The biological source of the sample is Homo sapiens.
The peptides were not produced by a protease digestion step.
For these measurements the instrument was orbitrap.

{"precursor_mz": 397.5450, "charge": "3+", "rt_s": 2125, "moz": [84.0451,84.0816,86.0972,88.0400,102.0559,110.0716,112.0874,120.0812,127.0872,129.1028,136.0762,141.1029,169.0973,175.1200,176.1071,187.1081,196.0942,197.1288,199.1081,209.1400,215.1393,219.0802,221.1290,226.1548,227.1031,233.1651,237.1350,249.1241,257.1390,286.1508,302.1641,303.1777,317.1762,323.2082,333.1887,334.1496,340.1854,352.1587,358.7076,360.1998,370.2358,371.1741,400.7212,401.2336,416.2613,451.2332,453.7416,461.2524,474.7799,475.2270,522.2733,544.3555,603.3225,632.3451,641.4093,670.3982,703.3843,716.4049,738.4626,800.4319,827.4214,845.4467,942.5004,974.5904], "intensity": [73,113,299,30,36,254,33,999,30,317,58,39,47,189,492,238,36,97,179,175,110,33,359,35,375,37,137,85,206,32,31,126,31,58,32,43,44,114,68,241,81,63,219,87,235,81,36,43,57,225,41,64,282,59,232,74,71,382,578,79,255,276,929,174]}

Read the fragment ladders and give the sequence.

Precursor m/z = 397.5450, charge = 3+, neutral mass = 1189.613 Da.

y series | from C-terminus | start H2O + H+ (19.018):
y1 175.1200: +156.1022 = R
y2 303.1777: +128.0577 = Q
y3 360.1998: +57.0221 = G
y5 603.3225: +243.1227 = a gap that fits D + K, or R + S (order open)
y7 845.4467: +242.1242 = a gap that fits E + L/I, or K + N (order open)
y8 942.5004: +97.0537 = P
Delta mass, final y ion to intact peptide (MH+): 248.12 = a gap that fits F + T (order open)

Reading from the N-terminal end, the b series starts at a proton (1.007):
b2 249.1241: +248.1168 = a gap that fits F + T (order open)
b4 475.2270: +226.1029 = a gap that fits E + P (order open)
b6 716.4049: +241.1779 = a gap that fits K + L/I (order open)

Joining the ladders at b 475.2270 and y 845.4467: 129.05 = E
Joining the ladders at b 475.2270 and y 603.3225: 113.08 = L/I
Joining the ladders at b 716.4049 and y 603.3225: 128.10 = K
Joining the ladders at b 716.4049 and y 360.1998: 115.02 = D

From these steps alone: {248.1168}PELKDGQR. Read L as L or I.

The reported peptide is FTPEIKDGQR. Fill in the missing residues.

- FT: calculated 248.116, observed 248.1168
The whole peptide comes to 1189.609 Da, against 1189.613 measured.

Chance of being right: 0.99
Ions assigned:
y1+: 175.1200
y2+: 303.1777
y3+: 360.1998
y5+: 603.3225
y5++: 302.1641
y7+: 845.4467
y8+: 942.5004
y9++: 522.2733
b2+: 249.1241
b4+: 475.2270
b6+: 716.4049
b6++: 358.7076
y2-NH3+: 286.1508
a2+: 221.1290
internal TP: 199.1081
internal PE: 227.1031
internal PEI: 340.1854
Imm-E-H2O: 84.0451
Imm-K-NH3: 84.0816
Imm-L/I: 86.0972
Imm-D: 88.0400
Imm-E: 102.0559
Imm-R-NH3: 112.0874
Imm-F: 120.0812